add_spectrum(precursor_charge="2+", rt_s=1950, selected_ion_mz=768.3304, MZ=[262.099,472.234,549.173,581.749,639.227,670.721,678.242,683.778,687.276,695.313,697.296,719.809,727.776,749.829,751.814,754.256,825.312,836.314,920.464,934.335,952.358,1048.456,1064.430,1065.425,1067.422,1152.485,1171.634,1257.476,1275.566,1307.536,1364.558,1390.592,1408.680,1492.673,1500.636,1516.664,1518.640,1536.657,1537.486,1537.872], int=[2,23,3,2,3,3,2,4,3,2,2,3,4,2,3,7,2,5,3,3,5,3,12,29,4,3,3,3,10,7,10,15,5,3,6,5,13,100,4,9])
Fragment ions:
mz,ion
262.099,y(2)
472.234,y(4)
934.335,y(8)-H2O
952.358,y(8)
1064.430,b(10)
1065.425,y(9)
1307.536,y(12)
Best candidate: VEAGNIQADIPIDQ, carrying an iron(III) ion in place of three protons (+52.911 Da) at an undetermined site
Certainty: 40%
Not ruled out: another sequence or form (60%)
Precursor neutral mass: 1534.646 Da

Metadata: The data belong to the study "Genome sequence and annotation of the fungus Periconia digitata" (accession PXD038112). The sample derives from Periconia digitata. Sample conditions: strain: Y3 (CNCM I-4278); material: mycelium. Protein digestion was performed with trypsin. Spectra were acquired on timsTOF Pro.